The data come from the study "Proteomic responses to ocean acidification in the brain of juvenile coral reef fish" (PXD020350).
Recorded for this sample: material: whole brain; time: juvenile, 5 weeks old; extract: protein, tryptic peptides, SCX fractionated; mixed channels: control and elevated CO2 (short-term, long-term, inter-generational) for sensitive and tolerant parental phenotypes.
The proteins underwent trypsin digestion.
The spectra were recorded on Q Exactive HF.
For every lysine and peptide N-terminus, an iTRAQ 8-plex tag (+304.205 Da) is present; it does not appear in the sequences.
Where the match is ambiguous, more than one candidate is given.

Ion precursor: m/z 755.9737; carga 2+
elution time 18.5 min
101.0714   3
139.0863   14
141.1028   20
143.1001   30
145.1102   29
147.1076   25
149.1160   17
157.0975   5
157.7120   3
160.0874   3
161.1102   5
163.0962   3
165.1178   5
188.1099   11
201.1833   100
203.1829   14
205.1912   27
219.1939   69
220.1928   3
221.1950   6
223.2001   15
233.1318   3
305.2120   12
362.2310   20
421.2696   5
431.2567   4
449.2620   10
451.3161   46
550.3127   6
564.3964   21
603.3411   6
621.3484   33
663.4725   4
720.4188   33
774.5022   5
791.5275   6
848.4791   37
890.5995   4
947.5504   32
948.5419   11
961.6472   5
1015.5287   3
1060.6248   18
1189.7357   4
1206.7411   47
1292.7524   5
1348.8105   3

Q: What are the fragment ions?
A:
ion	m/z
y(1) +K	451.3161
y(2) +L	564.3964
y(3) +V	663.4725
y(4) +Q	791.5275
y(5) +V	890.5995
y(6) +A	961.6472
b(1) +G	362.2310
b(2) +S	449.2620
b(3) +T	550.3127
b(4) +A	621.3484
b(5) +V	720.4188
b(6) +Q	848.4791
b(7) +V	947.5504
b(8) +L	1060.6248
y(4)-NH3	774.5022
b(2)-H2O	431.2567
b(4)-H2O	603.3411
a(2)	421.2696
imm Q	101.0714
intact tag	305.2120

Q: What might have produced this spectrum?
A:
* GSTAVQVLK [99%]

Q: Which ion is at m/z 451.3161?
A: What appears at m/z 451.3161 is y(1), namely the last residue (K), charge 1+.

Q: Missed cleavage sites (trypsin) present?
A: No missed sites.

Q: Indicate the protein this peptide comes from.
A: Solute carrier family 25 member 3 (A0A3Q1FUZ7), residues 291 to 299 (not unique: other genes encoding it, 1).